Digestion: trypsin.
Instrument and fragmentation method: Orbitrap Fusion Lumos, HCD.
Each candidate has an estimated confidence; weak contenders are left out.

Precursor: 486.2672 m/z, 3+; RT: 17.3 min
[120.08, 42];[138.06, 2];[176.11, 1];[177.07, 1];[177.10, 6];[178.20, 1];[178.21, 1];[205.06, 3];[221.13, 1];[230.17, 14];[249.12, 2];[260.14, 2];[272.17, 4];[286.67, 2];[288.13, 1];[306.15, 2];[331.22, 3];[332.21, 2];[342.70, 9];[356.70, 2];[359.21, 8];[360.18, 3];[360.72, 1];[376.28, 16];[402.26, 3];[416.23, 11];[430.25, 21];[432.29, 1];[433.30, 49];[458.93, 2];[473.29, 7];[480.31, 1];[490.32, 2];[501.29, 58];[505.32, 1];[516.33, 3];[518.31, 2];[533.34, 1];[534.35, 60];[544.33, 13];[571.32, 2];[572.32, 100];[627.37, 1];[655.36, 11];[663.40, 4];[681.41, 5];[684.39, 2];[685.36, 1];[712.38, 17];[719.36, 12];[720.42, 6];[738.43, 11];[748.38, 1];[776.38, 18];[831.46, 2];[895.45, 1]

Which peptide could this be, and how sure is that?
(tmt)-EAAAM(ox)GFTGK(tmt)
How sure: 99%

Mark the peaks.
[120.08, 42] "F immonium";[138.06, 2] "unassigned";[176.11, 1] "unassigned";[177.07, 1] "internal M(ox)G-CO";[177.10, 6] "unassigned";[178.20, 1] "unassigned";[178.21, 1] "unassigned";[205.06, 3] "internal M(ox)G";[221.13, 1] "internal FT-CO";[230.17, 14] "cleaved tag";[249.12, 2] "internal FT";[260.14, 2] "unassigned";[272.17, 4] "unassigned";[286.67, 2] "unassigned";[288.13, 1] "internal GFT-H2O";[306.15, 2] "internal GFT";[331.22, 3] "a1";[332.21, 2] "y4-H2O^2+";[342.70, 9] "unassigned";[356.70, 2] "unassigned";[359.21, 8] "b1";[360.18, 3] "unassigned";[360.72, 1] "y5-H2O^2+";[376.28, 16] "y1";[402.26, 3] "a2";[416.23, 11] "unassigned";[430.25, 21] "b2";[432.29, 1] "unassigned";[433.30, 49] "y2";[458.93, 2] "unassigned";[473.29, 7] "a3";[480.31, 1] "unassigned";[490.32, 2] "unassigned";[501.29, 58] "b3";[505.32, 1] "unassigned";[516.33, 3] "y3-H2O";[518.31, 2] "unassigned";[533.34, 1] "unassigned";[534.35, 60] "y3";[544.33, 13] "a4";[571.32, 2] "unassigned";[572.32, 100] "b4";[627.37, 1] "unassigned";[655.36, 11] "b5-CH4SO";[663.40, 4] "y4-H2O";[681.41, 5] "y4";[684.39, 2] "unassigned";[685.36, 1] "unassigned";[712.38, 17] "b6-CH4SO";[719.36, 12] "b5";[720.42, 6] "y5-H2O";[738.43, 11] "y5";[748.38, 1] "a6";[776.38, 18] "b6";[831.46, 2] "unassigned";[895.45, 1] "unassigned"

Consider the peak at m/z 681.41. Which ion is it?
m/z 681.41: y4, the last 4 residues (FTGK), charge 1+.

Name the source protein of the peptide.
Citramalyl-CoA lyase, mitochondrial (Clybl, Q8R4N0), residues 258 to 267; number of other genes with the same peptide: 1.

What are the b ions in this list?
b1, b2, b3, b4, b5 and b6.

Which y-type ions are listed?
y1, y2, y3, y4 and y5.